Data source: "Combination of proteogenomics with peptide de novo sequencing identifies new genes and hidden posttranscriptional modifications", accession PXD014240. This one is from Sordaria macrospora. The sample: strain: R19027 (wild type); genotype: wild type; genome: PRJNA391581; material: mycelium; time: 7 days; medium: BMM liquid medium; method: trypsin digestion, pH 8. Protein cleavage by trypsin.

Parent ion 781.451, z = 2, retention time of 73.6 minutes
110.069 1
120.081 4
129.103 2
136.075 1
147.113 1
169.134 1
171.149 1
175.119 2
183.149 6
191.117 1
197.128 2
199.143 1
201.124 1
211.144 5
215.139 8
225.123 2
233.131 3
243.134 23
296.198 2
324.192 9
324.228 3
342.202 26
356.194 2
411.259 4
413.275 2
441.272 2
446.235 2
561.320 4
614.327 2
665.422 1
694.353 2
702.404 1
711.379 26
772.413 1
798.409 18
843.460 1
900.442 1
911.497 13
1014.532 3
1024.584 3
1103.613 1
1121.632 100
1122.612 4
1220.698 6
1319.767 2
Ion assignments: 175.12 y_1; 446.24 y_4; 614.33 y_6; 711.38 y_7; 356.19 y_7 2+; 798.41 y_8; 911.50 y_9; 1024.58 y_10; 1121.63 y_11; 561.32 y_11 2+; 1220.70 y_12; 1319.77 y_13; 243.13 b_2; 342.20 b_3; 441.27 b_4; 694.35 y_7-NH3; 1103.61 y_11-H2O; 225.12 b_2-H2O; 324.19 b_3-H2O; 215.14 a_2; 413.28 a_4; 169.13 int. VP-CO; 171.15 int. VV-CO; 183.15 int. PI-CO; 197.13 int. VP; 199.14 int. VV; 201.12 int. LS; 211.14 int. PI; 296.20 int. VVP; 324.23 int. PIL; 411.26 int. PILS
First choice: EIVVPILSPPAPSSR
Estimated probability: 99%
Modified residues: none
Molecular formula: C71H120N18O21
Bond coverage: 10 of 14
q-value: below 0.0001